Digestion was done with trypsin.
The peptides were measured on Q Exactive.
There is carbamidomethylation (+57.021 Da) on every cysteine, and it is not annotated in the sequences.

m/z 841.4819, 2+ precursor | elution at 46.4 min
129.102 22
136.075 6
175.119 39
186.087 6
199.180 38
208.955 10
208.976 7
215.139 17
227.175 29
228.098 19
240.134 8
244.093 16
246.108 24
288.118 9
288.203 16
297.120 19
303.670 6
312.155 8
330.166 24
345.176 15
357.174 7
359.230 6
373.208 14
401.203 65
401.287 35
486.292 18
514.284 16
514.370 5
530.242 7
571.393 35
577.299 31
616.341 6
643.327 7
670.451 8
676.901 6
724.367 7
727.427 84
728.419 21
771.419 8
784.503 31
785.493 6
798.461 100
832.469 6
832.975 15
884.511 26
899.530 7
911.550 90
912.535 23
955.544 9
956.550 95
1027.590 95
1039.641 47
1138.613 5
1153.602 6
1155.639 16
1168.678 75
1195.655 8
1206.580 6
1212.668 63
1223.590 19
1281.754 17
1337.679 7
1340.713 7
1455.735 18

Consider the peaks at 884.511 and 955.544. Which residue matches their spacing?
It works out to 71.033, which fits alanine (A) (residue mass 71.037).

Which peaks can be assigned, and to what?
175.119 = y1 | 727.427 = y6 | 798.461 = y7 | 911.550 = y8 | 1039.641 = y9 | 1168.678 = y10 | 1281.754 = y11 | 676.901 = y12^2 | 215.139 = b2 | 330.166 = b3 | 401.203 = b4 | 514.284 = b5 | 643.327 = b6 | 771.419 = b7 | 884.511 = b8 | 955.544 = b9 | 312.155 = b3-18 | 373.208 = a4 | 486.292 = a5 | 832.469 = precursor-18^2 | 832.975 = precursor-17^2 | 288.118 = internal-TDA

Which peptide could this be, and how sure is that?
1) LTDAIEKIAPGVIWR (confidence 0.99)
Likely also present: LLDQGQAGDNVGILLR, charge 2, m/z 841.47; its peaks: 227.175 = b2 | 288.203 = y2 | 401.287 = y3 | 514.370 = y4 | 571.393 = y5 | 784.503 = y7 | 899.530 = y8 | 956.550 = y9 | 1027.590 = y10 | 1212.668 = y12